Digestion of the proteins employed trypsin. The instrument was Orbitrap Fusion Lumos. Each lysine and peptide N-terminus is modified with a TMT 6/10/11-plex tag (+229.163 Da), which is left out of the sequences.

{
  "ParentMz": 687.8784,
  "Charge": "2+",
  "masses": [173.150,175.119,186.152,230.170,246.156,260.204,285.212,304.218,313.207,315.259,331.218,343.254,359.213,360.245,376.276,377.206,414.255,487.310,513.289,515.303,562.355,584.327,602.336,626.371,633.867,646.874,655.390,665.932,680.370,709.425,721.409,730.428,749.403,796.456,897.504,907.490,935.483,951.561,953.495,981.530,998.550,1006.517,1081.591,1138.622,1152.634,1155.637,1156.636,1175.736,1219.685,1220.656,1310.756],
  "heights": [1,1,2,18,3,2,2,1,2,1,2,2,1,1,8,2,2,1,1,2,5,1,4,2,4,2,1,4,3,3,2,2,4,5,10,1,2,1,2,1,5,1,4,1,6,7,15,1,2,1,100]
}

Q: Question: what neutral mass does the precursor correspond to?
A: By the relation M = (m/z − 1.00728) × 2, M is 1373.742 Da.

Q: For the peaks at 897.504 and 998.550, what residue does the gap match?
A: The observed gap, 101.046, agrees with the residue mass of threonine (T), 101.048.

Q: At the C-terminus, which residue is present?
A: Residue: lysine (K).

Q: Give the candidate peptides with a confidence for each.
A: M(+15.99)TTSFWK (99%)

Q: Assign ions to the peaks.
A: tag ion (230.170), y1 (376.276), b1 (377.206), b2-CH4SO (414.255), b3-CH4SO (515.303), y2 (562.355), b4-CH4SO (602.336), y3 (709.425), b5-CH4SO (749.403), y4 (796.456), y5 (897.504), b6-CH4SO (935.483), y6-NH3 (981.530), y6 (998.550)

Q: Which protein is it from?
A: Large ribosomal subunit protein bL35m (MRPL35, A0A8C0MRZ0), residues 158 to 164.

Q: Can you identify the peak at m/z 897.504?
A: What appears at m/z 897.504 is y5, namely the last 5 residues (TSFWK), charge 1+.

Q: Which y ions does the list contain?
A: y1, y2, y3, y4, y5 and y6.